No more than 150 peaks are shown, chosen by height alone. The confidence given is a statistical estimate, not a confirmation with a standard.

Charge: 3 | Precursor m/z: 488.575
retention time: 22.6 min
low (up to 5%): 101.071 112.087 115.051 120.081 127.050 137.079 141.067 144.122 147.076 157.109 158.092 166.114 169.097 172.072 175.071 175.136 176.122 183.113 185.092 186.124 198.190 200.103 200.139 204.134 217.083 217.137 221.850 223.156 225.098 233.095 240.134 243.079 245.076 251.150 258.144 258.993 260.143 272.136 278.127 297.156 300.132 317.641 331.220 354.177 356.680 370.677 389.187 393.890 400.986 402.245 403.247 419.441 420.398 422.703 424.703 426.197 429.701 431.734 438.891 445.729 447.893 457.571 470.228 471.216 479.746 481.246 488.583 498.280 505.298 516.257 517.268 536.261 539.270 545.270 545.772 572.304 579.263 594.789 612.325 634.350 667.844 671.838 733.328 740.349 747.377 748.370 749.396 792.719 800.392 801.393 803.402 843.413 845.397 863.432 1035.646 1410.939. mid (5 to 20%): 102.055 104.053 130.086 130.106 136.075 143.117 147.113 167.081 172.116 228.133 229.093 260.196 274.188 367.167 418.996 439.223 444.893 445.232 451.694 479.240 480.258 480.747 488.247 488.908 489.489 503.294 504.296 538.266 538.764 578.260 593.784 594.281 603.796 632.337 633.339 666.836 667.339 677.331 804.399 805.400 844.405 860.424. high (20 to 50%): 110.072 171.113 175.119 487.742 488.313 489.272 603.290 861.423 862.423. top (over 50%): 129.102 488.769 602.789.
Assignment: MKETPLSNCERR (probable, 95%)
Monoisotopic mass: 1462.7021 Da | Cleavages seen: 6 of 11 | From protein: Exosome complex component RRP45 (EXOSC9, Q06265) | Location: 1-12 | Taxon: Homo sapiens | Observed mass: 1462.703 Da
Ion assignments: y1 = 175.119, y2 = 331.220, y2++ = 166.114, y7++ = 439.223, y9++ = 538.266, y10++ = 602.789, y11++ = 666.836, y11+++ = 444.893, b2 = 260.143, b3 = 389.187, y1-H2O = 157.109, y1-NH3 = 158.092, y4-H2O = 545.270, y8-NH3++ = 479.240, y10-H2O++ = 593.784, imm(E) = 102.055, imm(M) = 104.053, imm(R-NH3) = 112.087, y1 isotope = 176.122, y8-NH3++ isotope = 479.746, y9++ isotope = 538.764, y9++ 2nd isotope = 539.270, y10-H2O++ isotope = 594.281, y10++ isotope = 603.290, y10++ 2nd isotope = 603.796, y11++ isotope = 667.339, y11++ 2nd isotope = 667.844

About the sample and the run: Organism: Homo sapiens. Experimental condition: strain: HEK293; material: cell lysate; extract: GFP-Trap affinity pull-down. Cleaved with trypsin. Fragmentation: HCD; instrument: Q Exactive HF-X.